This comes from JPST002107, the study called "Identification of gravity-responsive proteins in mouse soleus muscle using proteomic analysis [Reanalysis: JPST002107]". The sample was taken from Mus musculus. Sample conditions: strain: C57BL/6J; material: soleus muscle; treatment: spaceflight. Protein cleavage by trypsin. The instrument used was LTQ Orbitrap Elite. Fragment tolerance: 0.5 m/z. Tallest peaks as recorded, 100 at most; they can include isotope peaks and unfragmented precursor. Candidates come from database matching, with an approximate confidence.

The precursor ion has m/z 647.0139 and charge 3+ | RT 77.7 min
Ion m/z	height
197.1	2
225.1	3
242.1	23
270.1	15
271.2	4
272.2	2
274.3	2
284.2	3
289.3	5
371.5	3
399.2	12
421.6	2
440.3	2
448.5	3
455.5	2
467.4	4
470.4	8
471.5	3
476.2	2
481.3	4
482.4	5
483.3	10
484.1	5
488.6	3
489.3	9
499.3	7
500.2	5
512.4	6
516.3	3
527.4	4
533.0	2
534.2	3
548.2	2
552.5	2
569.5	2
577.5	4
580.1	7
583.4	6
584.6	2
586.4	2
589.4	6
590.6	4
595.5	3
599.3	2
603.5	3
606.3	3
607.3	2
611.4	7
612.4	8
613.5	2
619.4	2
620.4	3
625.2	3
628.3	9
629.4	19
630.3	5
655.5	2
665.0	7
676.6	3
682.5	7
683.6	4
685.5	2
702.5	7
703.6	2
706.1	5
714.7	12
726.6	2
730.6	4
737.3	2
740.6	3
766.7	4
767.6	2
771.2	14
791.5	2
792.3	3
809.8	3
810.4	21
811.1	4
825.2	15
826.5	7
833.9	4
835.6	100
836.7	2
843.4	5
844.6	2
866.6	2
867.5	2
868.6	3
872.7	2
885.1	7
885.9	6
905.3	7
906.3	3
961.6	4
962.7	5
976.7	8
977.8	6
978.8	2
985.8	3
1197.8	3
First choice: (+57.02)-IVEIVDAITTTAQSHQR
Match probability: 85%
Molecular formula: C82H139N25O29
Calculated mass: 1938.0171 Da
Bonds covered: 5 of 16
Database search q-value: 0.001
Protein match: ATP-dependent 6-phosphofructokinase, muscle type (Pfkm, P47857)
Position in protein: 185-201
Species: Mus musculus
Neutral mass: 1938.020 Da
Residues the ladder does not order: I1-V2, D6-S14, H15-R17
Ions assigned: 440.3 (y3), 714.7 (y13(2+)), 771.2 (y14(2+)), 835.6 (y15(2+)), 270.1 (b2), 399.2 (b3), 512.4 (b4), 611.4 (b5), 242.1 (a2)